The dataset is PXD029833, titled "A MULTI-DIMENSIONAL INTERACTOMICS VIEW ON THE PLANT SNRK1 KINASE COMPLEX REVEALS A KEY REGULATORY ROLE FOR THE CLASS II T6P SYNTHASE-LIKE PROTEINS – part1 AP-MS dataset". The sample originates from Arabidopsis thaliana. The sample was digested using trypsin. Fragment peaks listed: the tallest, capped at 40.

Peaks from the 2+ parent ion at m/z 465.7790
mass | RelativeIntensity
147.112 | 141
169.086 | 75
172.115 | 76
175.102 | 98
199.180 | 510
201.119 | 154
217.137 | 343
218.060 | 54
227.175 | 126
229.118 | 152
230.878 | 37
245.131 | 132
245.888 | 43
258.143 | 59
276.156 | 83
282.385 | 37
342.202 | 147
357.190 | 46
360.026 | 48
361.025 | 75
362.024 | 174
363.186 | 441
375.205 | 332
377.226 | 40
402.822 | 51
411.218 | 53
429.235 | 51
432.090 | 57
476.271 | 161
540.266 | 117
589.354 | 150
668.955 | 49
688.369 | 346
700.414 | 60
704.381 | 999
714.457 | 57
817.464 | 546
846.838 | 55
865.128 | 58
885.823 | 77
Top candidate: ILDIISEK
Confidence in the match: 99%
Close rivals: n/a
PTMs: none | Formula: C42H75N9O14 | Calculated monoisotopic mass: 929.5433 Da | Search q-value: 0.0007 | Neutral mass: 929.543 Da | Residues the ladder does not order: none
Annotation: y1 at 147.112, y2 at 276.156, y3 at 363.186, y4 at 476.271, y5 at 589.354, y6 at 704.381, y7 at 817.464, b2 at 227.175, b3 at 342.202, y2-H2O at 258.143, a2 at 199.180, internal-LD at 229.118, internal-DIIS at 429.235